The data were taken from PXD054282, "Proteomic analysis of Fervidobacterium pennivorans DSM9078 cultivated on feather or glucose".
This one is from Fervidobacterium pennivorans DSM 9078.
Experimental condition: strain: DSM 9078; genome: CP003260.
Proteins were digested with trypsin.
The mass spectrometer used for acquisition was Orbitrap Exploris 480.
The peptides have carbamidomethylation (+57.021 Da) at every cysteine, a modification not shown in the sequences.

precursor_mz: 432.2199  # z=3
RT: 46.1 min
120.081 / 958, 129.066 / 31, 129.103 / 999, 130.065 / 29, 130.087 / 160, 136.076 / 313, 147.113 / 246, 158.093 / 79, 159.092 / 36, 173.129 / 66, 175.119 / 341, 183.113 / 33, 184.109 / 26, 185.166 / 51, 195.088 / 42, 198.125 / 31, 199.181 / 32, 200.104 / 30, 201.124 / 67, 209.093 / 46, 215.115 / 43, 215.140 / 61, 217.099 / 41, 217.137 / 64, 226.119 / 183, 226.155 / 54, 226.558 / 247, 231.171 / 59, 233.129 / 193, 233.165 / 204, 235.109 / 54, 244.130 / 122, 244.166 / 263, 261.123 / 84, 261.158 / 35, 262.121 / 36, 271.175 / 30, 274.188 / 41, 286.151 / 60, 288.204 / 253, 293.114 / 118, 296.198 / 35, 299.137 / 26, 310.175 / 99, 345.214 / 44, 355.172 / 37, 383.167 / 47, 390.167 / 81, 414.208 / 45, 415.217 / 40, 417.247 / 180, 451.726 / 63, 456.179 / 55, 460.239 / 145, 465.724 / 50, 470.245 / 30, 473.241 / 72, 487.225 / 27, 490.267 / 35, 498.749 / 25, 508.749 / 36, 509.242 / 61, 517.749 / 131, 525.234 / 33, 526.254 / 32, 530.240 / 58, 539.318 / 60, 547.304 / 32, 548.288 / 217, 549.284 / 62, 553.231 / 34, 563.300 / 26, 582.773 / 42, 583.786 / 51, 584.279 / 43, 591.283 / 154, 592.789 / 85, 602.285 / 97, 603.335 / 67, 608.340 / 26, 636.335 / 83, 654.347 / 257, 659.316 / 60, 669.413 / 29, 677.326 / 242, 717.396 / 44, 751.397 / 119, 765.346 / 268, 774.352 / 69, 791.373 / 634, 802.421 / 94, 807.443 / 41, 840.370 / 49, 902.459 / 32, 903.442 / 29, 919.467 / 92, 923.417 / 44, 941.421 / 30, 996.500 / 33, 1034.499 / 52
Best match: LFDKNEMELR (prob. 0.50) or LFDKNEMEIR (prob. 0.50)
I/L variants: identical fragment masses.
Interpreted peaks, taking the likeliest candidate: [(120.081, "imm(F)"), (791.373, "y(6)"), (175.119, "y(1)"), (288.204, "y(2)"), (677.326, "y(5)"), (548.288, "y(4)"), (233.165, "a(2)"), (417.247, "y(3)"), (591.283, "y(9)++"), (460.239, "y(7)++"), (517.749, "y(8)++"), (244.130, "b(4)-NH3++"), (919.467, "y(7)"), (158.093, "y(1)-NH3"), (774.352, "y(6)-NH3"), (451.726, "y(7)-NH3++"), (509.242, "y(8)-NH3++"), (659.316, "y(5)-H2O"), (1034.499, "y(8)"), (582.773, "y(9)-NH3++"), (508.749, "y(8)-H2O++"), (261.158, "b(2)"), (271.175, "y(2)-NH3")]